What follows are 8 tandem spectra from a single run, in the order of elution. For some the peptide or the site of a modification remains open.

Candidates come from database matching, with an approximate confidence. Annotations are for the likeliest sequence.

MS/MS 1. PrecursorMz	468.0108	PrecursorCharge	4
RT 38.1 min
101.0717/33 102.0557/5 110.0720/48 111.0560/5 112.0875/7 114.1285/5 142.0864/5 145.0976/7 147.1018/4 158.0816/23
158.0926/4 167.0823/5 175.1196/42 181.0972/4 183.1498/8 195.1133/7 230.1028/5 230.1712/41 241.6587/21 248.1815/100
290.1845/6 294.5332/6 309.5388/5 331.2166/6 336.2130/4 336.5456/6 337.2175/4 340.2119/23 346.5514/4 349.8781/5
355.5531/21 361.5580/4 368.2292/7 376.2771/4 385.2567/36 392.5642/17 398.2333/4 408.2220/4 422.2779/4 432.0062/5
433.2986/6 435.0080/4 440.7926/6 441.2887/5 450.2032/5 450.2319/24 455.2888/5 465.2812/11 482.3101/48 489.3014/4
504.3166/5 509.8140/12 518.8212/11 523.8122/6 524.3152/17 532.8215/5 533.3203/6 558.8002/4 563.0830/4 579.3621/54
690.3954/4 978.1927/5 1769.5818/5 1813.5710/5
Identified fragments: Q immonium (101.0717), H immonium (110.0720), R-NH3 immonium (112.0875), y(1)-NH3 (158.0926), y(1) (175.1196), tag ion (230.1712), y(4)++ (241.6587), y(5)++ (290.1845), y(3)-NH3 (368.2292), y(3) (385.2567), y(4)-NH3 (465.2812), y(4) (482.3101), b(6)-H3PO4++ (532.8215), b(6)-H3PO4++ M+1 (533.3203), y(5) (579.3621), y(6)-NH3 (690.3954)
Top hit: [TMT6plex]-SS[Phospho]PSK[TMT6plex]HQPPPIR
Posterior probability: 0.50
Close rivals: [TMT6plex]-S[Phospho]SPSK[TMT6plex]HQPPPIR (confidence 0.20); [TMT6plex]-SSPS[Phospho]K[TMT6plex]HQPPPIR (confidence 0.15)
Too few site-determining ions to place the modification firmly.

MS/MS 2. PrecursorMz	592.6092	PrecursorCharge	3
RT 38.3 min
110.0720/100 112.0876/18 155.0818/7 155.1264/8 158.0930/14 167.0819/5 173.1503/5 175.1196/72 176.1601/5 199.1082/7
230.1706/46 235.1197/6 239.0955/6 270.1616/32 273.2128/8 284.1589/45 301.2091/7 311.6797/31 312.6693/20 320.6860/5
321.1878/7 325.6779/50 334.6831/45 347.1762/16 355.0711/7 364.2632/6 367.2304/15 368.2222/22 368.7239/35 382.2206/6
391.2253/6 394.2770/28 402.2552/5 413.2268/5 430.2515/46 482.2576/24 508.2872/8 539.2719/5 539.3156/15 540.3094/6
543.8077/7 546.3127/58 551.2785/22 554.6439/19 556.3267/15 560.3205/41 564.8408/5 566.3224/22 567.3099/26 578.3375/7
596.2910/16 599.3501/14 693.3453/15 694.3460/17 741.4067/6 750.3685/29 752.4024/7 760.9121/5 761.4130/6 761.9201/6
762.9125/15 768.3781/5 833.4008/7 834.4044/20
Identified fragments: H immonium (110.0720), R-NH3 immonium (112.0876), internal-GP (155.0818), y(1)-NH3 (158.0930), y(1) (175.1196), tag ion (230.1706), a(1) (273.2128), b(3)++ (284.1589), b(1) (301.2091), b(4)-H2O++ (325.6779), b(4)++ (334.6831), y(7)-H3PO4++ (347.1762), b(5)-H2O++ (382.2206), b(5)++ (391.2253), a(2) (402.2552), y(3) (413.2268), b(2) (430.2515), y(5)-H3PO4 (539.2719), a(3) (539.3156), b(3) (567.3099), y(6)-H3PO4 (596.2910), y(7)-H3PO4 (693.3453), y(8)-H3PO4 (750.3685)
Top hit: [TMT6plex]-AEHTLM[Oxidation]GPGGS[Phospho]THR
Posterior probability: 0.95
Close rivals: none
Elemental formula: C67[13C]4H116N22[15N]O26PS; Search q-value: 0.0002

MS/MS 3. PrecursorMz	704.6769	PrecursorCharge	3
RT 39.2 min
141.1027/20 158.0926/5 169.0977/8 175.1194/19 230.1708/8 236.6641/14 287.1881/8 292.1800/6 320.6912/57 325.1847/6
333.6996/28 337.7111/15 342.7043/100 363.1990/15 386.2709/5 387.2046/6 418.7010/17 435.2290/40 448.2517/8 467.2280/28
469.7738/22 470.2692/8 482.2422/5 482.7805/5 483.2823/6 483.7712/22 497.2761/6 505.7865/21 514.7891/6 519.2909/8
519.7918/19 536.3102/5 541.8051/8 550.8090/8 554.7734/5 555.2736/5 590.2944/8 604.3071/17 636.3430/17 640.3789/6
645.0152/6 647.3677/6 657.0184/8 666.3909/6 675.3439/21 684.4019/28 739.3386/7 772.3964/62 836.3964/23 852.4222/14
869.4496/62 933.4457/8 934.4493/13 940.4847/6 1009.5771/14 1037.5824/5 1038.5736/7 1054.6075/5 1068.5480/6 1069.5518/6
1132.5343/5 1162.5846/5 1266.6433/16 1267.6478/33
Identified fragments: y(1)-NH3 (158.0926), y(1) (175.1194), tag ion (230.1708), b(3)-H3PO4++ (292.1800), b(4)-H3PO4++ (342.7043), y(3) (363.1990), b(1) (386.2709), y(8)++ (418.7010), y(9)-CH4SO++ (435.2290), y(9)++ (467.2280), b(7)-H3PO4++ (470.2692), b(2)-NH3 (483.2823), b(8)-H3PO4++ (505.7865), b(8)++ (554.7734), b(8)++ M+1 (555.2736), b(9)++ (590.2944), y(6)-CH4SO (604.3071), y(7)-CH4SO (675.3439), b(4)-H3PO4 (684.4019), y(7) (739.3386), y(8)-CH4SO (772.3964), y(8) (836.3964), y(9)-CH4SO (869.4496), y(9) (933.4457), y(10)-CH4SO (940.4847), y(12)-CH4SO (1068.5480), y(12)-CH4SO M+1 (1069.5518), y(12) (1132.5343), y(14)-CH4SO (1266.6433)
Top hit: [TMT6plex]-RNT[Phospho]TPTGAAPPAGM[Oxidation]TSTR
Posterior probability: 0.55
Close rivals: [TMT6plex]-RNTT[Phospho]PTGAAPPAGM[Oxidation]TSTR (confidence 0.45)
Too few site-determining ions to place the modification firmly.

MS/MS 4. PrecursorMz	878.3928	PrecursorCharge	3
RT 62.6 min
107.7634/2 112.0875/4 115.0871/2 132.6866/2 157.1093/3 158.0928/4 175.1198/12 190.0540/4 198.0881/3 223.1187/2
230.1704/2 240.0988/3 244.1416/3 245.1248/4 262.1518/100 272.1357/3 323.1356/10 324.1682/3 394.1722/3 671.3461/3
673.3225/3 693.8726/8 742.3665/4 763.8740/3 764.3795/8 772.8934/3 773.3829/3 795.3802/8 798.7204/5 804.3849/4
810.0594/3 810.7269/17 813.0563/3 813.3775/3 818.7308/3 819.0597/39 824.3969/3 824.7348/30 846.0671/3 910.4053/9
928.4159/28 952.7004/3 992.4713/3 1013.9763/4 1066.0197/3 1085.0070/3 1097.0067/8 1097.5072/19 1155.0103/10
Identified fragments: R-NH3 immonium (112.0875), y(1)-H2O (157.1093), y(1)-NH3 (158.0928), y(1) (175.1198), b(1) (190.0540), b(2)-CH4SO (240.0988), y(2)-H2O (244.1416), y(2)-NH3 (245.1248), y(2) (262.1518), internal-RD (272.1357), b(14)-H3PO4++ (804.3849), y(8)-H2O (910.4053), y(8) (928.4159), y(19)-H3PO4++ (1066.0197)
Top hit: [Acetyl]-M[Oxidation]NTAPSRPS[Phospho]PTRRDPYSFGDSR
Posterior probability: 0.35
Close rivals: [Acetyl]-M[Oxidation]NTAPS[Phospho]RPSPTRRDPYSFGDSR (confidence 0.10); [Acetyl]-M[Oxidation]NTAPSRPSPT[Phospho]RRDPYSFGDSR (confidence 0.10)
Too few site-determining ions to place the modification firmly.

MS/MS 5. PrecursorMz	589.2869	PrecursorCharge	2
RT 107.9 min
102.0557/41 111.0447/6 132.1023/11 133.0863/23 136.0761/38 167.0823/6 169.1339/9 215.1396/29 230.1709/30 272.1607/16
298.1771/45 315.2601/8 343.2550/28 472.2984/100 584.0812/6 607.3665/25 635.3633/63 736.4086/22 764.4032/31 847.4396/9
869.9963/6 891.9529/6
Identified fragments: E immonium (102.0557), y(1) (132.1023), Y immonium (136.0761), y(2)-H3PO4 (215.1396), tag ion (230.1709), a(1) (315.2601), b(1) (343.2550), b(2) (472.2984), a(3) (607.3665), b(3) (635.3633), a(4) (736.4086), b(4) (764.4032), b(5)-H2O (847.4396)
Top hit: [TMT6plex]-LEYETT[Phospho]L
Posterior probability: 0.65
Close rivals: [TMT6plex]-LEYET[Phospho]TL (confidence 0.30)
Too few site-determining ions to place the modification firmly.

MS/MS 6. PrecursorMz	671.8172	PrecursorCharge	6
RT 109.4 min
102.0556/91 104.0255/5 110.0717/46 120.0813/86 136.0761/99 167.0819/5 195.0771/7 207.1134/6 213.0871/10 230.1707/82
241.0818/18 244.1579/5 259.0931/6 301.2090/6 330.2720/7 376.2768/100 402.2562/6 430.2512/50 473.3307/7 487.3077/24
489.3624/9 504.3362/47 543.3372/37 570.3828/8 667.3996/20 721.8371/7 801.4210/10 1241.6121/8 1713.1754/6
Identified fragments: E immonium (102.0556), H immonium (110.0717), F immonium (120.0813), Y immonium (136.0761), tag ion (230.1707), internal-EE-H2O (241.0818), y(2)-NH3++ (244.1579), internal-EE (259.0931), b(1) (301.2090), y(1) (376.2768), a(2) (402.2562), b(2) (430.2512), y(2)-NH3 (487.3077), y(2) (504.3362), b(3) (543.3372), y(3) (667.3996), b(10)++ (721.8371), b(5) (801.4210), b(9)-CH4SO (1241.6121)
Top hit: [TMT6plex]-AELEEM[Oxidation]EEVHPSDEEEEETK[TMT6plex]AES[Phospho]FYQK[TMT6plex]
Posterior probability: 0.55
Close rivals: [TMT6plex]-AELEEM[Oxidation]EEVHPS[Phospho]DEEEEETK[TMT6plex]AESFYQK[TMT6plex] (confidence 0.20); [TMT6plex]-AELEEM[Oxidation]EEVHPSDEEEEET[Phospho]K[TMT6plex]AESFYQK[TMT6plex] (confidence 0.10)
Too few site-determining ions to place the modification firmly.

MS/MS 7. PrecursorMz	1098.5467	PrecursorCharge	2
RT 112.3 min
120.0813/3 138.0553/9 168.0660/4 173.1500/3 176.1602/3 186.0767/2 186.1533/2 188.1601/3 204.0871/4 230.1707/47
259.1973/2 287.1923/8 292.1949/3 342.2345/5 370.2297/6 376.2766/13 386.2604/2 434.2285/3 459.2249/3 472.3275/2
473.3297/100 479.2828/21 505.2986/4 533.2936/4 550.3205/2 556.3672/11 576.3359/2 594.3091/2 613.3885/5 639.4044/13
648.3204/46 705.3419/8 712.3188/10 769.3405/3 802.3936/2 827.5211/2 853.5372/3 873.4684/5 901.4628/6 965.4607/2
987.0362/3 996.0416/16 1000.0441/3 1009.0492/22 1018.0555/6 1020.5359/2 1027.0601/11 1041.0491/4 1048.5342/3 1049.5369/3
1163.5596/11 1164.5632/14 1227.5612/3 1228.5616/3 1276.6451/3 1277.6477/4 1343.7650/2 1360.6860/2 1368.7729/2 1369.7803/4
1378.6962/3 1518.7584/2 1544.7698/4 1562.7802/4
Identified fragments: F immonium (120.0813), tag ion (230.1707), a(1) (259.1973), b(1) (287.1923), b(2)-CH4SO (370.2297), y(1) (376.2766), b(2) (434.2285), internal-PVFD (459.2249), y(2) (473.3297), b(3)-CH4SO (533.2936), y(3)-H3PO4 (556.3672), b(4)-CH4SO (648.3204), b(5)-CH4SO (705.3419), b(4) (712.3188), b(5) (769.3405), b(6)-CH4SO (802.3936), b(7)-CH4SO (901.4628), b(7) (965.4607), b(8)-CH4SO (1048.5342), b(8)-CH4SO M+1 (1049.5369), b(9)-CH4SO (1163.5596), b(9)-CH4SO M+1 (1164.5632), b(9) (1227.5612), b(9) M+1 (1228.5616), b(10)-CH4SO (1276.6451), b(10)-CH4SO M+1 (1277.6477)
Top hit: [TMT6plex]-GM[Oxidation]YDGPVFDLTTT[Phospho]PK[TMT6plex]
Posterior probability: 0.85
Close rivals: [TMT6plex]-GM[Oxidation]YDGPVFDLT[Phospho]TTPK[TMT6plex] (confidence 0.10)
Too few site-determining ions to place the modification firmly.
Elemental formula: C90[13C]8H153N18[15N]2O32PS

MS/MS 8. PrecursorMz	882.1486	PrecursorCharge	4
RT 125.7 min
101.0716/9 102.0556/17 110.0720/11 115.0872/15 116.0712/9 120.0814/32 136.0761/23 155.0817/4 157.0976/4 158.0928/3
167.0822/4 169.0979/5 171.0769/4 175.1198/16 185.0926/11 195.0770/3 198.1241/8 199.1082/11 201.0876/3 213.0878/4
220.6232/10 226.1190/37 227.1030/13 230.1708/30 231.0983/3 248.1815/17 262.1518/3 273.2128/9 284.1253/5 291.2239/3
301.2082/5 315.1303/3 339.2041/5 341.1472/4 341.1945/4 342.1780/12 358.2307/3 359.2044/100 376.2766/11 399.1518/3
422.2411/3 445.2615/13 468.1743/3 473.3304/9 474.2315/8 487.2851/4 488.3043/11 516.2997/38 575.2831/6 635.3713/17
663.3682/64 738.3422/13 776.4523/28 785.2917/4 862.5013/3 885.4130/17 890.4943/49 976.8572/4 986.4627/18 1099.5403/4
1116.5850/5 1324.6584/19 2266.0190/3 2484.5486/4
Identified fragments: Q immonium (101.0716), E immonium (102.0556), F immonium (120.0814), Y immonium (136.0761), internal-PS-CO (157.0976), y(1)-NH3 (158.0928), internal-PS-H2O (167.0822), y(1) (175.1198), internal-PS (185.0926), internal-PQ-CO (198.1241), internal-PE-CO (199.1082), internal-EA (201.0876), internal-DP (213.0878), internal-PQ (226.1190), internal-PE (227.1030), tag ion (230.1708), internal-TE (231.0983), y(2) (262.1518), a(1) (273.2128), internal-PEG (284.1253), b(1) (301.2082), internal-AEN (315.1303), internal-PQL (339.2041), internal-NPE (341.1472), y(3)-H2O (341.1945), y(3)-NH3 (342.1780), b(2) (358.2307), y(3) (359.2044), internal-PEGD (399.1518), b(3) (445.2615), y(4) (474.2315), a(4) (488.3043), b(4) (516.2997), y(5) (575.2831), a(5) (635.3713), b(5) (663.3682), y(6) (738.3422), b(6) (776.4523), a(7) (862.5013), y(7) (885.4130), b(7) (890.4943), y(8) (986.4627), y(9) (1099.5403), b(9) (1116.5850), y(11) (1324.6584)
Top hit: [TMT6plex]-AGSAFLNPEGDS[Phospho]STEAENDPQLTFYTDPSR
Posterior probability: 0.40
Close rivals: [TMT6plex]-AGSAFLNPEGDSS[Phospho]TEAENDPQLTFYTDPSR (confidence 0.35); [TMT6plex]-AGSAFLNPEGDSST[Phospho]EAENDPQLTFYTDPSR (confidence 0.25)
Too few site-determining ions to place the modification firmly.

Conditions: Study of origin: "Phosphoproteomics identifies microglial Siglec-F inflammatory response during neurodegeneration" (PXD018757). Organism of origin: Mus musculus. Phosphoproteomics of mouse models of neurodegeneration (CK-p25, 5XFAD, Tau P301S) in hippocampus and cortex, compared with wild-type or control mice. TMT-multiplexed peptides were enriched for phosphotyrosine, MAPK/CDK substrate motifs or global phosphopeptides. Experimental condition: method: TMT labelled, phosphopeptide enrichment, LC-MS/MS. Digestion was done with trypsin. Fragmentation by HCD.